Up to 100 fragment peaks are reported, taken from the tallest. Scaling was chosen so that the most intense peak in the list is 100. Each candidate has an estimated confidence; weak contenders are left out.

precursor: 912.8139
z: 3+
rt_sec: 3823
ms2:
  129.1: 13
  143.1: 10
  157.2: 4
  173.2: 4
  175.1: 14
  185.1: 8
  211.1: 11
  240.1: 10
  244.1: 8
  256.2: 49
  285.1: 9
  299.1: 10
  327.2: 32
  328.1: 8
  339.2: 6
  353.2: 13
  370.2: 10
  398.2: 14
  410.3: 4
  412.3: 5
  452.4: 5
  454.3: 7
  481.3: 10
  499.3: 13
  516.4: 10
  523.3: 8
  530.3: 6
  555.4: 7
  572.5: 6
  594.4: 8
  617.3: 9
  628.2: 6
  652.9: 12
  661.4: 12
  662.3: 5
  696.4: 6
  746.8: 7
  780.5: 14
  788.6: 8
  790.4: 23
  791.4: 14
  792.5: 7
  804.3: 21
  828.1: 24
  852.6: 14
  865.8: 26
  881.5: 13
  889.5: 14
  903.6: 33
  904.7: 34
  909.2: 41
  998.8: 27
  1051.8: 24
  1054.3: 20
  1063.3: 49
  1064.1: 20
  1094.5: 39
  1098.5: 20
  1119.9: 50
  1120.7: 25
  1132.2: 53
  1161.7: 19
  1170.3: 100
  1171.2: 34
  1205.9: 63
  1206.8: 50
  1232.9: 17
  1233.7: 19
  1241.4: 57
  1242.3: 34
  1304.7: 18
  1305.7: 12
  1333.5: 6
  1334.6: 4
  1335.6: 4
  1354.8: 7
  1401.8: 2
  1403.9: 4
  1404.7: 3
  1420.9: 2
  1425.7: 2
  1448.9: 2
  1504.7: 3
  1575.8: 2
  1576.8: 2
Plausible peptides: {"AALAATLEEYKATVASDQIEMNRLK": "99%"}
Molecular formula: C118H198N32O40S; Error: +1.3 ppm; Bonds covered: 19 of 24; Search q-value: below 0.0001; Protein match: Cytospin-A (Specc1l, Q2KN98); Location: 557-581; Organism: Mus musculus; Measured neutral mass: 2735.420 Da; Order not fixed by the main ion series: E9-Y10, S16-D17, N22-K25
Assignments: 1170.3 is y20++, 1205.9 is y21++, 1241.4 is y22++, 1119.9 is y19++, 256.2 is b3, 1063.3 is y18++, 903.6 is y7, 327.2 is b4, 998.8 is y17++, 865.8 is y23+++, 828.1 is y22+++, 790.4 is y6, 804.3 is y21+++, 1233.7 is y10, 1304.7 is y11, 1232.9 is b12 or y22-NH3++, 398.2 is b5, 889.5 is y24+++, 852.6 is y15++, 791.4 is y6 isotope, 499.3 is b6, 129.1 is y1-H2O, 1305.7 is y11 isotope, 652.9 is y11++, 661.4 is y5, 370.2 is a5, 299.1 is a4, 143.1 is b2, 481.3 is b6-H2O, 516.4 is y8++, 788.6 is y14++, 594.4 is b7-H2O, 746.8 is y19+++, 530.3 is y4, 662.3 is y5 isotope, 452.4 is y7++, 1403.9 is y12, 1504.7 is y13, 1575.8 is y14, 1576.8 is y14 isotope

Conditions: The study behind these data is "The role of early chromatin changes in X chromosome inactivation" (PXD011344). This one is from Mus musculus. Sample conditions: strain: TX1072 female embryonic stem cell line or derived clone; material: embryonic stem cell nuclear extract; extract: anti-FLAG immunoprecipitation, on-bead digest. The peptides come from proteins digested with trypsin. Tandem mass spectra were obtained on Orbitrap Fusion by means of HCD fragmentation. Fragment masses are of low resolution, good to about 0.5 m/z.